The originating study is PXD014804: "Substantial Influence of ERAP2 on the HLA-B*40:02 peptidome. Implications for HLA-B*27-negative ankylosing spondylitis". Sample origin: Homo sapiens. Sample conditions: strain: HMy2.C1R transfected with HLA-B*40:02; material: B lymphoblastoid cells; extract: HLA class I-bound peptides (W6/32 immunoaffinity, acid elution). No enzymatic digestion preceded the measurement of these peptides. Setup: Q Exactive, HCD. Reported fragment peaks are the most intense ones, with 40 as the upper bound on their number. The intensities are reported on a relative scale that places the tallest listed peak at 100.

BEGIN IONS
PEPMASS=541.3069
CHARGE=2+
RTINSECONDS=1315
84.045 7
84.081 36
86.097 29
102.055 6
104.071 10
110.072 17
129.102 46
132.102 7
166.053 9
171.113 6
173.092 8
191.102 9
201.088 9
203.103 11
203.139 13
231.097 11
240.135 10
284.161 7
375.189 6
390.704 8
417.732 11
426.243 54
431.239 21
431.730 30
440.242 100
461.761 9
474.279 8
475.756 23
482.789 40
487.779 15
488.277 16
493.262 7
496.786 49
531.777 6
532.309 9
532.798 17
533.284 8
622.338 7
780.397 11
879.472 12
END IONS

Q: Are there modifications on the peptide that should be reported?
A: No, none to report.

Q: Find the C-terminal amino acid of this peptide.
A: Leucine or isoleucine [L/I].

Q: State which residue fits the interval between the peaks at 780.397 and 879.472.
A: The distance between the peaks is 99.075, which fits the residue mass of valine (V), 99.068.

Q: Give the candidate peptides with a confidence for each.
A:
1) KEKEQHVAL - 0.90

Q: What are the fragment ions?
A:
84.045  immonium E-H2O
84.081  immonium K-NH3
86.097  immonium L/I
102.055  immonium E
110.072  immonium H
132.102  y1
171.113  internal-VA
203.139  y2
240.135  b2-H2O
390.704  b6^2
431.239  b7-H2O^2
431.730  b7-NH3^2
440.242  b7^2
475.756  b8^2
532.798  parent-NH3^2
780.397  b6
879.472  b7

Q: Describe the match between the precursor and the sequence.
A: The calculated m/z equals 541.3037; accordingly, the error equals +6.0 ppm.

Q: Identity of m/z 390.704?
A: m/z 390.704 is assigned as b6^2, that is, the first 6 residues (KEKEQH), charge 2+.